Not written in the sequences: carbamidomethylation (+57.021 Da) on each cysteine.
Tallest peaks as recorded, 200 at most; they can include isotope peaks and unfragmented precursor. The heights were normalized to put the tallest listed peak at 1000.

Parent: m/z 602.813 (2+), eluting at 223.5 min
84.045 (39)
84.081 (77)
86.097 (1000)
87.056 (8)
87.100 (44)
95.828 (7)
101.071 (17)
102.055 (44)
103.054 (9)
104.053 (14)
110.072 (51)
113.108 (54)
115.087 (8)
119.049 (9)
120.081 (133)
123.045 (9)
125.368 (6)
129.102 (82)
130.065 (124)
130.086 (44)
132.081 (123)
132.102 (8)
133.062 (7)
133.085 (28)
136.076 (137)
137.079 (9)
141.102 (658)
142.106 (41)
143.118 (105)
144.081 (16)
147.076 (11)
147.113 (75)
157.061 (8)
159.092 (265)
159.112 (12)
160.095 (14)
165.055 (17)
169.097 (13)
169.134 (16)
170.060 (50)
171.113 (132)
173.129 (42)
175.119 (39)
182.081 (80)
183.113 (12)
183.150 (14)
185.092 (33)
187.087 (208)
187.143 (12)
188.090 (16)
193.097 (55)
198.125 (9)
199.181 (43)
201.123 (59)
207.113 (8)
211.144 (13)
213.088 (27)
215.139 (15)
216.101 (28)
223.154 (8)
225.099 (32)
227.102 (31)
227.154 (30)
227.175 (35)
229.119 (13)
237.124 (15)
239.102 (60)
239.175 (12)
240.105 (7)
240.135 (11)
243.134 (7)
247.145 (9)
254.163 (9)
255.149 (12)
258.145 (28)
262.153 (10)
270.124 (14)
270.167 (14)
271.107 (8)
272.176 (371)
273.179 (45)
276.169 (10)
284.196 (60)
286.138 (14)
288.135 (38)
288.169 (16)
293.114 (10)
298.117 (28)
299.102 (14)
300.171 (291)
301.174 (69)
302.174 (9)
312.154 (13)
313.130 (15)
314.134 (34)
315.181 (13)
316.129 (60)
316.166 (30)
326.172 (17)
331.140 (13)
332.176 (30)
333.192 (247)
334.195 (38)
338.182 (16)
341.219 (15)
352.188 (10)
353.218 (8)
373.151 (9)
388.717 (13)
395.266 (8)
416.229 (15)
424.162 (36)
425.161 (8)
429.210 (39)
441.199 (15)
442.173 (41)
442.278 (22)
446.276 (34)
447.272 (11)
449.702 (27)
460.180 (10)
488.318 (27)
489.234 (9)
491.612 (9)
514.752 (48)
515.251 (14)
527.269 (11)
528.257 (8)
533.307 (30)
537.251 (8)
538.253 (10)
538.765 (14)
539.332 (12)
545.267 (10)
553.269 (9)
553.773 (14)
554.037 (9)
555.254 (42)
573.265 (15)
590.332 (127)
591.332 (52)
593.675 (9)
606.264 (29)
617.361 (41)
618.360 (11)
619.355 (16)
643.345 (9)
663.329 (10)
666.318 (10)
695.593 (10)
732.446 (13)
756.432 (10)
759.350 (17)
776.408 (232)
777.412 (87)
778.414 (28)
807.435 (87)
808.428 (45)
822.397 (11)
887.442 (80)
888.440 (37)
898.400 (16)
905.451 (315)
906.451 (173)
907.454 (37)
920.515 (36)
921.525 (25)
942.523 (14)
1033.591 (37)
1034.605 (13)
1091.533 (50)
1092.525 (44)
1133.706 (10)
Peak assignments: 147.113 -> y1 +K, 333.192 -> y2 +W, 446.276 -> y3 +I, 533.307 -> y4 +S, 590.332 -> y5 +G, 776.408 -> y6 +W, 905.451 -> y7 +E, 1091.533 -> y8 +W, 300.171 -> b2 +LW, 429.210 -> b3 +E, 759.350 -> b6 +WGS, 129.102 -> y1-H2O, 130.086 -> y1-NH3, 315.181 -> y2-H2O, 316.166 -> y2-NH3, 887.442 -> y7-H2O, 272.176 -> a2, 173.129 -> int(SI-CO), 183.113 -> int(SI-H2O), 201.123 -> int(SI), 240.135 -> int(GSI-H2O), 258.145 -> int(GSI), 288.135 -> int(WE-CO), 298.117 -> int(WE-H2O), 313.130 -> int(WGS-H2O), 316.129 -> int(WE), 331.140 -> int(WGS), 373.151 -> int(EWG), 460.180 -> int(EWGS), 84.045 -> imm. E-H2O, 84.081 -> imm. K-NH3, 86.097 -> imm. L/I, 102.055 -> imm. E, 159.092 -> imm. W, 87.100 -> imm. L/I M+1, 160.095 -> imm. W M+1, 273.179 -> a2 M+1, 301.174 -> b2 M+1, 334.195 -> y2 M+1, 591.332 -> y5 M+1, 777.412 -> y6 M+1, 778.414 -> y6 M+2, 888.440 -> y7-H2O M+1, 906.451 -> y7 M+1, 907.454 -> y7 M+2
Suggested sequence: LWEWGSIWK
Reliability: 99%
Intensity explained: 53%
Backbone bonds with an ion: 8 of 8
Observed mass: 1203.611 Da
Order taken from the database: none

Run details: Sample origin: Homo sapiens. Recorded for this sample: material: peripheral blood mononuclear cell nuclear extract; treatment: none (nuclear proteome); extract: nuclear extract, FASP digest; method: label-free, UPS2 spike-in. Dissociation method: HCD.